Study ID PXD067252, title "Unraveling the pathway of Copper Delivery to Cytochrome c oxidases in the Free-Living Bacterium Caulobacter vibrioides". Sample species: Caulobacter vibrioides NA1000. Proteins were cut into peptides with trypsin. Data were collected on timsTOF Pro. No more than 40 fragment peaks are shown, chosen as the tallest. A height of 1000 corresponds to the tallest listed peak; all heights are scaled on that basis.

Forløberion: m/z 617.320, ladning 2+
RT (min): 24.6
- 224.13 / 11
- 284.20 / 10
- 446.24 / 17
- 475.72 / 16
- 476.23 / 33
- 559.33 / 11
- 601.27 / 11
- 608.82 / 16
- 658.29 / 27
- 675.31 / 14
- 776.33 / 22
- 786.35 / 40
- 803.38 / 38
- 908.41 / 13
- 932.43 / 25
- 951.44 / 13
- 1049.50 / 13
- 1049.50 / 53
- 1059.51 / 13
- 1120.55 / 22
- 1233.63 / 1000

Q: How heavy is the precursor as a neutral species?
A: With 1.00728 as the proton mass, (m/z − 1.00728) × 2 = 1232.625 Da.

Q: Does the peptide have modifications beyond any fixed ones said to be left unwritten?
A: No, none to report.

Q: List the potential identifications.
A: IAVFGAGGDRDR (prob. 99%)

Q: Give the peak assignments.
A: 446.24 is y3 | 675.31 is y6 | 803.38 is y8 | 475.72 is y9++ | 1049.50 is y10 | 1120.55 is y11 | 284.20 is b3 | 559.33 is b6 | 1059.51 is b11 | 601.27 is y5-NH3 | 658.29 is y6-NH3 | 786.35 is y8-NH3 | 932.43 is y9-H2O | 608.82 is parent-NH3++ | 1233.63 is parent

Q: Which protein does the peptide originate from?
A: UDP-N-acetylmuramoyl-L-alanyl-D-glutamate--2,6-diaminopimelate ligase (murE, Q9A595), residues 374 to 385.

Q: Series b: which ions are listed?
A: b3, b6 and b11.

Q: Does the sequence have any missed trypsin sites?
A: 1, after R10.

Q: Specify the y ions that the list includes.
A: y3, y6, y8, y9, y10 and y11.